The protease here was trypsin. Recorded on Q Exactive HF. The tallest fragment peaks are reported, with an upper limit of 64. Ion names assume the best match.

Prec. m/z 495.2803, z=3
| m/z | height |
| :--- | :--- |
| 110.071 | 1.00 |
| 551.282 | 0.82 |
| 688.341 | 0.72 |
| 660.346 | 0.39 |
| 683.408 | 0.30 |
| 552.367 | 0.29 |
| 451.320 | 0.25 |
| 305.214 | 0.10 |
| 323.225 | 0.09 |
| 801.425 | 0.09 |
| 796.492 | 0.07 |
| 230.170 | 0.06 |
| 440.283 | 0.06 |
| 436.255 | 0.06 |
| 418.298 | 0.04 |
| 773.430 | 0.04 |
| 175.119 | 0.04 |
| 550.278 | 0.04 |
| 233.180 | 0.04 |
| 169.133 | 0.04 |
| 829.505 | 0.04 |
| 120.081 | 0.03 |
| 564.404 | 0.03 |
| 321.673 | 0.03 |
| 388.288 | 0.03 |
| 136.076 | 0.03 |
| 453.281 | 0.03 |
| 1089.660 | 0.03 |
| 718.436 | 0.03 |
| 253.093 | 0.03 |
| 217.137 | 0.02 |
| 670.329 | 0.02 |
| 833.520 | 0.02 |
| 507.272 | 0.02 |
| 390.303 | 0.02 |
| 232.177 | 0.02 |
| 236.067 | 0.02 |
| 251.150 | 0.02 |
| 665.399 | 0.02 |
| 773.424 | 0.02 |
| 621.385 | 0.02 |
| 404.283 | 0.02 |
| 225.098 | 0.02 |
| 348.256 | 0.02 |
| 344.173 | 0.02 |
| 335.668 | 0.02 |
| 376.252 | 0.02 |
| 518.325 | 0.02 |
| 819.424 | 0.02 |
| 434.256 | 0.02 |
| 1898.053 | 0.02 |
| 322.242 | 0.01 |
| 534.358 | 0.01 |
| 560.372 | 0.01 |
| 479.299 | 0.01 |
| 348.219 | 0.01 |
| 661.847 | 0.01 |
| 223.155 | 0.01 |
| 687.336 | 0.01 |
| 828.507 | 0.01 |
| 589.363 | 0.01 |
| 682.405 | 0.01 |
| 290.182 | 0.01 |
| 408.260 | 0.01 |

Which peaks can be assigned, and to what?
y1 = 451.320; y2 = 552.367; y3 = 683.408; y4 = 796.492; b1 = 436.255; b2 = 551.282; b3 = 688.341; b4 = 801.425; y2-H2O = 534.358; y3-H2O = 665.399; b3-H2O = 670.329; b3-H2O^2 = 335.668; a1 = 408.260; a3 = 660.346; a4 = 773.430; HL-CO internal = 223.155; DH-CO internal = 225.098; HL internal = 251.150; DH internal = 253.093; immonium H = 110.071; intact tag = 305.214

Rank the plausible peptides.
[+304.2071]-MDHLMTK[+304.2071]
Match confidence: very strong, 99%
Other possibilities: -